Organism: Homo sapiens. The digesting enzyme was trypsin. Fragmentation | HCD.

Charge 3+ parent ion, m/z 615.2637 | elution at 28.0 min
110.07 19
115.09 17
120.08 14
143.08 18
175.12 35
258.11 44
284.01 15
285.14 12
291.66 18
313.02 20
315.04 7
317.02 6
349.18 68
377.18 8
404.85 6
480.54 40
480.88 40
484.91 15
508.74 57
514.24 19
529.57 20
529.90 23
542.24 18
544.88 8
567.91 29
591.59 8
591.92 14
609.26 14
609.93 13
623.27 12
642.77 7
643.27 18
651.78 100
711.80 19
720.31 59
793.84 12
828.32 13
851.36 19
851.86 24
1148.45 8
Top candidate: AADFHGNDFGN[Deamidated]DRNHR
Probability correct: 99%
Modifications: deamidation on N11
Calculated monoisotopic mass: 1842.7782 Da
Intensity explained: 80%
Bonds covered: 10 of 15
Protein match: Protein SSX4 (SSX4, O60224)
Residues: 76-91
Marked peaks: 175.12 -> y1, 291.66 -> y4²⁺, 349.18 -> y5²⁺, 508.74 -> y8²⁺, 623.27 -> y10²⁺, 651.78 -> y11²⁺, 720.31 -> y12²⁺, 793.84 -> y13²⁺, 529.57 -> y13³⁺, 851.36 -> y14²⁺, 567.91 -> y14³⁺, 591.59 -> y15³⁺, 143.08 -> b2, 258.11 -> b3, 542.24 -> b5, 828.32 -> b8, 642.77 -> y11-H2O²⁺, 643.27 -> y11-NH3²⁺, 711.80 -> y12-NH3²⁺, 115.09 -> a2, 514.24 -> a5, 609.26 -> prec-H2O³⁺, 285.14 -> internal-FH, 110.07 -> imm(H), 120.08 -> imm(F), 529.90 -> y13³⁺ iso1, 591.92 -> y15³⁺ iso1, 851.86 -> y14²⁺ iso1